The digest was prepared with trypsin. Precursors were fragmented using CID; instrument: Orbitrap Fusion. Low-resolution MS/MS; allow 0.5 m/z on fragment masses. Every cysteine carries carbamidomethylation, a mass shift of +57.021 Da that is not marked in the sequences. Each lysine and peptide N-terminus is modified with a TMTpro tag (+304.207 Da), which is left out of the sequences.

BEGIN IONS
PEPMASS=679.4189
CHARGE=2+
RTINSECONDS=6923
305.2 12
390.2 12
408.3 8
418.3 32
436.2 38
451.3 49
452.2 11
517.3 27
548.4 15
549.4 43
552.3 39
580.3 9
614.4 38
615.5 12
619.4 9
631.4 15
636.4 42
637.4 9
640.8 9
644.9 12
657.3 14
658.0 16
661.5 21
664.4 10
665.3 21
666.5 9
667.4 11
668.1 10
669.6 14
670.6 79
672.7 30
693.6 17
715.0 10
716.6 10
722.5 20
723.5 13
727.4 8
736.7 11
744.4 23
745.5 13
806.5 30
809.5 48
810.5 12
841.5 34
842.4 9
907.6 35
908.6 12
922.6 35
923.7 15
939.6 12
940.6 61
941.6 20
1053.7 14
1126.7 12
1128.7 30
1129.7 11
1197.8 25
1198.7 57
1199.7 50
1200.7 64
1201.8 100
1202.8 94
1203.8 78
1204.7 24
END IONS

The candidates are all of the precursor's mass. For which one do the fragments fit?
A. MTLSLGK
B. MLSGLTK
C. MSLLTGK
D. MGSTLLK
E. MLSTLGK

Best fit: B
Number of matched b and y ions: 4 for A, 12 for B, 7 for C, 6 for D and 8 for E.

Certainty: confident, 98%
Marked peaks: {"y1+": 451.3, "y2+": 552.3, "y4+": 722.5, "y5+": 809.5, "y6+": 922.6, "b1+": 436.2, "b2+": 549.4, "b3+": 636.4, "b5+": 806.5, "b6+": 907.6, "a1+": 408.3, "precursor-H2O++": 670.6, "y1+ 13C": 452.2, "b3+ 13C": 637.4, "y5+ 13C": 810.5, "b6+ 13C": 908.6, "y6+ 13C": 923.7}